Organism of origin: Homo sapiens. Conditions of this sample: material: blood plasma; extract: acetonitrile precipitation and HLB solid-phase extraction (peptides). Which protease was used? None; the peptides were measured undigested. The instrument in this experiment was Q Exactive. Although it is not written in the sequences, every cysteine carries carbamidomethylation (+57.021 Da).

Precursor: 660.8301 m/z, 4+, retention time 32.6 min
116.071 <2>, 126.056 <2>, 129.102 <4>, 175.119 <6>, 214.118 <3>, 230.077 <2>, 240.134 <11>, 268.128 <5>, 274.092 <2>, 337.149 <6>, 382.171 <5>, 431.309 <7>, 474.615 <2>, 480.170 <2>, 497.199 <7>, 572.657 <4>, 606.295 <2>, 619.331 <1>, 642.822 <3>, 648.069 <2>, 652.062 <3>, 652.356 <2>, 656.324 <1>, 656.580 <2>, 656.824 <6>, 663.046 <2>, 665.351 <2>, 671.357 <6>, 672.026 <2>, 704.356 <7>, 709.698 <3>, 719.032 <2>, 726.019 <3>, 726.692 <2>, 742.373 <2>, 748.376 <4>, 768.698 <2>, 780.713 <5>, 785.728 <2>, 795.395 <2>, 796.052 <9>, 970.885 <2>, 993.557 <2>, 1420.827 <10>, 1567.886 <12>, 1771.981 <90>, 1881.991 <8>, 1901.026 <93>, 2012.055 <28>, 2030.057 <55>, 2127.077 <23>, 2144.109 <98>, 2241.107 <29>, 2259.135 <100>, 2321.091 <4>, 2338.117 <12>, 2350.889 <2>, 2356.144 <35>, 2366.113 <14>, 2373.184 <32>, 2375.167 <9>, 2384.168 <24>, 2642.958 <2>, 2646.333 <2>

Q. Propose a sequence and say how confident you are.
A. [Gln->pyro-Glu]-QGVNDNEEGFFSARGHRPLDKKR, 99%

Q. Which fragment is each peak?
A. {"y(1)": 175.119, "y(3)": 431.309, "y(12)": 1420.827, "y(13)": 1567.886, "y(15)": 1771.981, "y(16)": 1901.026, "y(17)": 2030.057, "y(18)": 2144.109, "y(19)": 2259.135, "y(20)": 2373.184, "b(3)": 268.128, "b(4)": 382.171, "b(5)": 497.199, "b(21)": 2338.117, "y(17)-H2O": 2012.055, "y(18)-NH3": 2127.077, "y(19)-H2O": 2241.107, "y(20)-NH3": 2356.144, "b(5)-NH3": 480.170, "b(21)-NH3": 2321.091, "a(3)": 240.134, "prec-H2O++++": 656.324, "prec-NH3++++": 656.580, "int VN": 214.118, "int ND": 230.077, "prec-NH3++++ isotope": 656.824}